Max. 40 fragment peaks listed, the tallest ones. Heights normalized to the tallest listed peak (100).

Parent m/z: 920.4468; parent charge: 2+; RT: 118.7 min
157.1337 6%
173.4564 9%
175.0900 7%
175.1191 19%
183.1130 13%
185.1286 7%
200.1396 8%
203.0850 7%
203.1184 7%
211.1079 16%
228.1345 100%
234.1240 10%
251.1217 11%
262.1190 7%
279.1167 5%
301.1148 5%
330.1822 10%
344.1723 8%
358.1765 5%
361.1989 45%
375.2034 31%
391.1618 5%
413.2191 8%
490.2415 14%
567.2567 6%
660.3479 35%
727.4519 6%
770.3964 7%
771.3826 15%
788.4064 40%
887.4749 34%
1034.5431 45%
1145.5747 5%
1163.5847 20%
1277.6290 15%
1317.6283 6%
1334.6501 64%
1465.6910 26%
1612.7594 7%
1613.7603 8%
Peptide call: LNFMGNEFVQGLEWR
ID confidence: 99%
PTMs: none; Formula: C84H122N22O23S; Mass error: +0.9 ppm; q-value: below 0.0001; Protein's organism: Fusobacterium nucleatum
Matched peaks: 228.13: b2, 1334.65: y11, 1034.54: y8, 361.20: y2, 788.41: y6, 660.35: y5, 887.47: y7, 375.20: b3, 1465.69: y12, 1163.58: y9, 175.12: y1, 211.11: b2-NH3, 771.38: y6-NH3, 1277.63: y10, 490.24: y3, 251.12: int FM-CO, 234.12: int NF-CO, 200.14: a2, 1613.76: y13 isotope, 344.17: y2-NH3, 262.12: int NF, 770.40: y6-H2O, 1612.76: y13, 1317.63: y11-NH3, 358.18: b3-NH3, 1145.57: y9-H2O, 391.16: int NEF, 279.12: int FM, 301.11: int GNE

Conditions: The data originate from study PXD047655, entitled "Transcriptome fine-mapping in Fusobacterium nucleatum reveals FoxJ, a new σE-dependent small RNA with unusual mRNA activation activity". Species sampled: Fusobacterium nucleatum subsp. nucleatum ATCC 23726. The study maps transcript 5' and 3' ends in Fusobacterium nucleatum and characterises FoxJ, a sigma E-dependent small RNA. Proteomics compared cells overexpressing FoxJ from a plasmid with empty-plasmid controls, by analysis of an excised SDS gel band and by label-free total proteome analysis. Sample details: strain: ATCC 23726; material: cells; genome: NZ_CP028109.1. Proteins were proteolysed with trypsin. Acquisition details: instrument Orbitrap Fusion, fragmentation HCD.